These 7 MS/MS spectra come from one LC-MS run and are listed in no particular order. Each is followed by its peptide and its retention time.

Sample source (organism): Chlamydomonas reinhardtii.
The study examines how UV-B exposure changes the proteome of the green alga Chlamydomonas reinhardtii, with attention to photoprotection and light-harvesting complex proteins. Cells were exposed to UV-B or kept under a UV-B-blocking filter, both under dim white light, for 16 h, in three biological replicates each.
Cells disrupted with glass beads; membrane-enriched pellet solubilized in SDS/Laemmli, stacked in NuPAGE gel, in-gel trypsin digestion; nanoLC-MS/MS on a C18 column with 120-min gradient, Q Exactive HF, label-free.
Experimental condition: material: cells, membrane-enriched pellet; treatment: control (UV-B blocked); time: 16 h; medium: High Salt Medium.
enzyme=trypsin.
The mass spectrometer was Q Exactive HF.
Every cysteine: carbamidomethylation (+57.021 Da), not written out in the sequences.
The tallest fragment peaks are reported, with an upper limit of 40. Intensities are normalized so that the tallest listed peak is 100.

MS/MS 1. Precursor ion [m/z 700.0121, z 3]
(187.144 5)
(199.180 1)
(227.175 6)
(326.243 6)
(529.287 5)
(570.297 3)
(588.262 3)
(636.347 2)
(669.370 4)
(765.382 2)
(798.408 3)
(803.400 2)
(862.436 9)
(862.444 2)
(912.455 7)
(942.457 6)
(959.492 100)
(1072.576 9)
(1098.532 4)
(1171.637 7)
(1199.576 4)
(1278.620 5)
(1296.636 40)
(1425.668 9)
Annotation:
570.297,y4
669.370,y5 +V
798.408,y6 +E
912.455,y7 +N
1098.532,y8 +W
1199.576,y9 +T
1296.636,y10 +P
1425.668,y11 +E
942.457,y16++
1278.620,y10-H2O
187.144,a2
Sequence: TITDGGKEPTWNEVFTFR - 0.99
Another precursor seems to contribute: LLVIPPELGYGAR (2+, m/z 699.41): b2 227.175, b3 326.243, y6 636.347, y7 765.382, y8 862.436, y9 959.492, y10 1072.576, y11 1171.637
Recorded at 67.1 min

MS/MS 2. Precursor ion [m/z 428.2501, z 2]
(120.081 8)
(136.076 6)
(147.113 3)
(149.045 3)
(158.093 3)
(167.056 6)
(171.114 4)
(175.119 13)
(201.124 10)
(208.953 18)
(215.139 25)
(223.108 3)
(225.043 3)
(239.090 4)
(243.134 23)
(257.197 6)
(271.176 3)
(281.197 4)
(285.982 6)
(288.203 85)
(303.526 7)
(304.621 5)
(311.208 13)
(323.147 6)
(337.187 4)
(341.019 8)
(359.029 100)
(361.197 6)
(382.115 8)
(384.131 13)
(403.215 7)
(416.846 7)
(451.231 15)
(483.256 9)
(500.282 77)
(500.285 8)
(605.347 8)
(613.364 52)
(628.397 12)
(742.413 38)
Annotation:
175.119,y1 +R
288.203,y2 +L
500.282,y4 +PD
613.364,y5 +I
742.413,y6 +E
243.134,b2 +LE
158.093,y1-NH3
271.176,y2-NH3
483.256,y4-NH3
215.139,a2
Sequence: LEIPDLR - 0.99
Recorded at 39.2 min

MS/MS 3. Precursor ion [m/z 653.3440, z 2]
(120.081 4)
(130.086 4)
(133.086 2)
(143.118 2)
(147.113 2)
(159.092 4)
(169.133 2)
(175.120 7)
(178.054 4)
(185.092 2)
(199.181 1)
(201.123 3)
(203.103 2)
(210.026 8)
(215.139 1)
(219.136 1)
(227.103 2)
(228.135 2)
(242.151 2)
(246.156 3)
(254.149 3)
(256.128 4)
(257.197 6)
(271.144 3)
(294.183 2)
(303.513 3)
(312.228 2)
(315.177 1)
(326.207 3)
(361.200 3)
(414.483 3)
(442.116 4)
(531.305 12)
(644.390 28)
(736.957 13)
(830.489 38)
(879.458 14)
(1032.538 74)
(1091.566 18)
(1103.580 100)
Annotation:
175.120,y1 +R
361.200,y2 +W
531.305,y4 +AV
644.390,y5 +L
830.489,y7 +SV
1032.538,y9 +SD
1103.580,y10 +A
203.103,b2 +TT
185.092,b2-H2O
256.128,b3-H2O
159.092,Imm-W
Sequence: TTASDSVLAVWR - 0.99
Recorded at 49.6 min

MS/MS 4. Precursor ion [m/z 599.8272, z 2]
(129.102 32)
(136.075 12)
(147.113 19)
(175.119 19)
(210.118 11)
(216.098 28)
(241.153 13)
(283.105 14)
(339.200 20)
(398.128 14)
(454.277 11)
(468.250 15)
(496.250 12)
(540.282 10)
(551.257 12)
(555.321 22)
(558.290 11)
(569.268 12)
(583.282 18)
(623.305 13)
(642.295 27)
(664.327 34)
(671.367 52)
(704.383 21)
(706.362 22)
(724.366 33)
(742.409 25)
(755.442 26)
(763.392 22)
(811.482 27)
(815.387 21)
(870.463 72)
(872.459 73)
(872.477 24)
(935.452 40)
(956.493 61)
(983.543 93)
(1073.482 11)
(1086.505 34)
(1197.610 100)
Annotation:
147.113,y1 +K
454.277,y4 +GHL
555.321,y5 +T
755.442,y7 +TV
870.463,y8 +D
983.543,y9 +L
216.098,b2 +SQ
129.102,y1-H2O
Sequence: SQLDTVTGHLK - 0.99
Recorded at 15.5 min

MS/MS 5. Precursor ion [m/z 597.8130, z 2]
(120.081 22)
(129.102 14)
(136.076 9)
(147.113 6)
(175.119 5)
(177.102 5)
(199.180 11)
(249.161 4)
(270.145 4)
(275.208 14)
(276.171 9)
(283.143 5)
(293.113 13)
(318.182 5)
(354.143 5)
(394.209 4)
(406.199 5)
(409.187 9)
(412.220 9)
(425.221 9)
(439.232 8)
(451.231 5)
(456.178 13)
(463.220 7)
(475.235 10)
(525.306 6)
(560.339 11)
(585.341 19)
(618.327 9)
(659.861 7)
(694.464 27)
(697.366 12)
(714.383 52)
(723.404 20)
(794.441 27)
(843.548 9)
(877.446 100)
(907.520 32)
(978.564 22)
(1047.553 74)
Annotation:
147.113,y1 +K
275.208,y2 +K
585.341,y4 +YF
714.383,y5 +E
877.446,y6 +Y
1047.553,y8 +GL
318.182,b3 +FGL
129.102,y1-H2O
177.102,a2
276.171,FK internal
293.113,YE internal
406.199,LYE internal
439.232,YFK internal
456.178,YEY internal
463.220,GLYE internal
120.081,Imm-F
136.076,Imm-Y
Sequence: FGLYEYFKK - 0.99
Recorded at 45.9 min

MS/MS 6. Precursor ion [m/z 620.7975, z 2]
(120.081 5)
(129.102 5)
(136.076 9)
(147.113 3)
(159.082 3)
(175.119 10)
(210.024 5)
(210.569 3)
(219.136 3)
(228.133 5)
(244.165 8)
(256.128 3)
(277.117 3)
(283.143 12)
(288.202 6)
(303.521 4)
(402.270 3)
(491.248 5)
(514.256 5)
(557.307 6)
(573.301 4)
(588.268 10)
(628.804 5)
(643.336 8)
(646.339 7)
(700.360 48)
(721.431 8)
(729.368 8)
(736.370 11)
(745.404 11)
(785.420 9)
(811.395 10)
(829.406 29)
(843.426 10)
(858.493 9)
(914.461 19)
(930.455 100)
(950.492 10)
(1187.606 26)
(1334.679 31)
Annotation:
175.119,y1 +R
288.202,y2 +L
643.336,y5 +PEE
700.360,y6 +G
829.406,y7 +E
930.455,y8 +T
811.395,y7-H2O
283.143,a2
120.081,Imm-F
136.076,Imm-Y
Sequence: FYTEGPEELR - 0.99
Recorded at 22.5 min

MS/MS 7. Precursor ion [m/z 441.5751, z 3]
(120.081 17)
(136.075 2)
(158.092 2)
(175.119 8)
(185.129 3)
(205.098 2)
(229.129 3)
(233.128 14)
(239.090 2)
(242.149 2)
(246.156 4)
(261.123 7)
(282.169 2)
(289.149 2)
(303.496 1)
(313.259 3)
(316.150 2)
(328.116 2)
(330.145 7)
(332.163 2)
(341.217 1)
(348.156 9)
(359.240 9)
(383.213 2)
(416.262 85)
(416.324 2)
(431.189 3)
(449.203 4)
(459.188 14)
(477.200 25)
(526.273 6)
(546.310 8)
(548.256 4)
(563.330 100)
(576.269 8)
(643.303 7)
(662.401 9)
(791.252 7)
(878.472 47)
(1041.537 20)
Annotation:
175.119,y1 +R
246.156,y2 +A
359.240,y3 +L
416.262,y4 +G
563.330,y5 +F
282.169,y5++
662.401,y6 +V
878.472,y8 +SE
1041.537,y9 +Y
185.129,b2 +LA
158.092,y1-NH3
229.129,y2-NH3
643.303,b6-H2O
205.098,FG internal
233.128,PY-CO internal
242.149,GLA internal
261.123,PY internal
316.150,SEV internal
330.145,PYS-H2O internal
332.163,APY internal
348.156,PYS internal
477.200,PYSE internal
576.269,PYSEV internal
120.081,Imm-F
136.075,Imm-Y
Sequence: LAPYSEVFGLAR - 0.99
Recorded at 62.6 min